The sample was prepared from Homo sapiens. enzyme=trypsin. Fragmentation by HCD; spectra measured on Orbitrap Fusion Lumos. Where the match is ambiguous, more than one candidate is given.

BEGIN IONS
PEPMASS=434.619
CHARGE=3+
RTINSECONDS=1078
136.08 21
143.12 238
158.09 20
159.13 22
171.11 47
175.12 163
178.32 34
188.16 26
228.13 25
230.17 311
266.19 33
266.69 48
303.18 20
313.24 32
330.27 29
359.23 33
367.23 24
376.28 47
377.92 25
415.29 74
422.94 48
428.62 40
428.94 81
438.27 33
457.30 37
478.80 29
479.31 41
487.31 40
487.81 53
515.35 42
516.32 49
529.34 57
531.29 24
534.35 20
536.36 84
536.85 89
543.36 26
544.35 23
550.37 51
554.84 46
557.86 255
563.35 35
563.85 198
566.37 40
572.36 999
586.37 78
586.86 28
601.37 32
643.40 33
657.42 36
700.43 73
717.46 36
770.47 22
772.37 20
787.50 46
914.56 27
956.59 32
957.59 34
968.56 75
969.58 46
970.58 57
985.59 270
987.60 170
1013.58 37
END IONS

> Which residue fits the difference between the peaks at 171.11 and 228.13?
The peaks are 57.02 apart, matching glycine (G) with residue mass 57.02.

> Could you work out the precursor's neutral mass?
1300.835 Da; that is (m/z − 1.00728) times 3.

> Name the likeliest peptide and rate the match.
* GLGK(tmt)GGAK(tmt)R, probability 0.98

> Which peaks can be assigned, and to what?
143.12 = a(2), 158.09 = y(1)-NH3, 171.11 = b(2), 175.12 = y(1), 228.13 = b(3), 230.17 = whole tag, 266.69 = y(2)^2, 359.23 = y(5)^2, 377.92 = y(7)^3, 428.62 = p-H2O^3, 428.94 = p-NH3^3, 515.35 = y(2)-NH3, 557.86 = y(7)-NH3^2, 566.37 = y(7)^2, 643.40 = y(4)-NH3, 700.43 = y(5)-NH3, 717.46 = y(5), 770.47 = b(7)